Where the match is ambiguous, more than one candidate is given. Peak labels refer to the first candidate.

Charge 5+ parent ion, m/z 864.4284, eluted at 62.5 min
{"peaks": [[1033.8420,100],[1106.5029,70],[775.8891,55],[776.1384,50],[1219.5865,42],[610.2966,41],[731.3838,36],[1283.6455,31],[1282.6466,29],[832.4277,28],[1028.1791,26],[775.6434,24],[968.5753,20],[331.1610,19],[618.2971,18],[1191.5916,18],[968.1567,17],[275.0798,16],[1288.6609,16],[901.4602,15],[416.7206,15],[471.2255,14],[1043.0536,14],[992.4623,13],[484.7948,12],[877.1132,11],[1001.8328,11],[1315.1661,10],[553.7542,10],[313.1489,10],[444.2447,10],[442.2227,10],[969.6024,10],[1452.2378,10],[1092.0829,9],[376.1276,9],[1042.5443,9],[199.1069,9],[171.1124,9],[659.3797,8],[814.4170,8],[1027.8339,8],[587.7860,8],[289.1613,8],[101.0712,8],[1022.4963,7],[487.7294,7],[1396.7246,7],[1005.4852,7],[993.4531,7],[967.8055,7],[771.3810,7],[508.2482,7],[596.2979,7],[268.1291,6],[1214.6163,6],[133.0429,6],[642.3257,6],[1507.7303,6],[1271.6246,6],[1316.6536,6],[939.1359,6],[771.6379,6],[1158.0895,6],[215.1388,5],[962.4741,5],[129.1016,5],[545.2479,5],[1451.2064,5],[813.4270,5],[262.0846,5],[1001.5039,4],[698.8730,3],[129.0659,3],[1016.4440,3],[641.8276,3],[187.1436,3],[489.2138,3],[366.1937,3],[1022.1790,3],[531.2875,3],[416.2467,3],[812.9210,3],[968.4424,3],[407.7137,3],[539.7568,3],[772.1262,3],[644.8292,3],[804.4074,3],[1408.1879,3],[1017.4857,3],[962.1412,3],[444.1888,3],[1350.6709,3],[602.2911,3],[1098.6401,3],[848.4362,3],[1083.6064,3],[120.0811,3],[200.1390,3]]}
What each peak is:
289.1613	y2 +NR
531.2875	y4 +LE
659.3797	y5 +K
968.5753	y8 +PVI
484.7948	y8^2+
698.8730	y12^2+
812.9210	y14^2+ +VE
1042.5443	y18^2+
1092.0829	y19^2+ +V
1214.6163	y21^2+ +NM
1315.1661	y23^2+ +SN
877.1132	y23^3+
1350.6709	y24^2+ +A
1451.2064	y26^2+ +SN
967.8055	y26^3+
1001.5039	y27^3+ +T
1033.8420	y28^3+ +P
471.2255	b4
618.2971	b5 +F
731.3838	b6 +L
366.1937	b6^2+
832.4277	b7 +T
416.7206	b7^2+
992.4623	b8 +C[+57.0215]
1106.5029	b9 +N
553.7542	b9^2+
1219.5865	b10 +I
610.2966	b10^2+
1316.6536	b11 +P
804.4074	y14-17^2+
814.4170	b7-18
407.7137	b7-18^2+
487.7294	b8-18^2+
545.2479	b9-17^2+
1191.5916	a10
171.1124	internal PT-28
187.1436	internal LT-28
199.1069	internal PT
215.1388	internal LT
262.0846	internal TC[+57.0215]
275.0798	internal C[+57.0215]N
376.1276	internal TC[+57.0215]N
489.2138	internal LTC[+57.0215]N
101.0712	immonium Q
120.0811	immonium F
133.0429	immonium C(cam)
813.4270	y14^2+ iso1
1001.8328	y27^3+ iso1
1043.0536	y18^2+ iso1
Candidates, best first:
1) RNAEFLTC[+57.0215]NIPTSNASNNMVTTEKVENGQEPVIKLENR | near certain, 99%
Modified residues: carbamidomethylation on C8
Molecular formula: C180H297N55O64S2
Precursor mass error: -1.4 ppm
Cleavages seen: 20 of 37
From protein: Double-stranded RNA-specific adenosine deaminase (ADAR, P55265)
Residues: 385-422
Taxon: Homo sapiens
Residues whose order the peaks leave open: R1-E4, S13-N14, S16-N17, N18-M19, T21-K24, V25-E26, N27-E30, P31-I33, L35-E36, N37-R38

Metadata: The material is from Homo sapiens. Recorded for this sample: extract: whole proteome; method: triplex SILAC (light/medium/heavy), basic reversed-phase fractionation, Q Exactive; silac mix: light lenalidomide 1 uM, medium lenalidomide 10 uM, heavy DMSO; fraction: 08. Protease: trypsin. Which fragmentation method? HCD.